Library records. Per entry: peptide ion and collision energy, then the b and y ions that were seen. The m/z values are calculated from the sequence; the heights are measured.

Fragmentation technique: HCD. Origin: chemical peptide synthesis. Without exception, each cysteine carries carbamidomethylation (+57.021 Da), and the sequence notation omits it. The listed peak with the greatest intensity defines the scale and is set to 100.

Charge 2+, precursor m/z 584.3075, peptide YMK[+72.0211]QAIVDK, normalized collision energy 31
147.113	92	y1
262.140	67	y2
295.111	16	b2
361.208	40	y3
437.256	25	y7++
474.292	12	y4
495.227	39	b3
502.776	18	y8++
511.255	7	b8++
545.329	36	y5
623.286	4	b4
673.388	34	y6
694.323	31	b5
873.504	100	y7
906.475	2	b7
1004.544	27	y8
1021.502	2	b8

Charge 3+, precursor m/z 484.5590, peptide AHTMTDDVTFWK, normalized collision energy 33
147.113	53	y1
209.103	74	b2
310.151	42	b3
333.192	90	y2
441.191	11	b4
480.261	37	y3
542.239	11	b5
581.308	100	y4
657.266	14	b6
680.377	12	y5
772.293	80	b7
795.404	8	y6

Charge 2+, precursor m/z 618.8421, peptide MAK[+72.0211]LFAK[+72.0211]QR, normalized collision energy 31
175.119	30	y1
203.085	14	b2
303.178	11	y2
361.203	2	y5++
403.201	75	b3
417.745	1	y6++
503.294	20	y3
516.285	3	b4
517.803	16	y7++
531.786	1	b8++
574.331	36	y4
721.399	100	y5
734.391	1	b6
834.483	74	y6
1034.599	27	y7
1105.636	9	y8

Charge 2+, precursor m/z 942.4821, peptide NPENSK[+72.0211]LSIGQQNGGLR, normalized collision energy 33
175.119	14	y1
212.103	12	b2
288.203	4	y2
341.146	21	b3
345.224	3	y3
402.246	8	y4
455.188	4	b4
516.289	5	y5
542.221	7	b5
644.347	6	y6
742.337	5	b6
772.406	4	y7
772.413	4	y14++
829.427	47	y8
942.512	100	y9
1029.544	62	y10
1142.628	47	y11
1342.744	11	y12
1429.776	10	y13
1543.819	17	y14
1672.861	4	y15

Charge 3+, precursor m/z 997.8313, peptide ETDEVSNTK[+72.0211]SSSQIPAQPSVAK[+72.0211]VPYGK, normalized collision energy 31
147.113	10	y1
204.134	23	y2
231.098	7	b2
346.124	8	b3
367.198	9	y3
417.740	1	y7++
464.250	100	y4
475.167	23	b4
538.741	7	b9++
559.316	8	y10++
563.319	41	y5
574.235	18	b5
582.257	3	b10++
623.346	3	y11++
661.268	4	b6
707.390	34	y13++
763.435	10	y6
763.932	3	y14++
775.310	3	b7
789.860	2	b14++
834.472	23	y7
873.905	2	b16++
876.358	14	b8
933.540	19	y8
958.510	1	y18++
1020.572	13	y9
1029.977	1	b19++
1076.474	9	b9
1117.625	91	y10
1163.506	2	b10
1250.538	2	b11
1316.721	1	y12
1413.774	35	y13
1431.722	2	y26++
1465.629	3	b13
1526.858	4	y14
1654.916	1	y15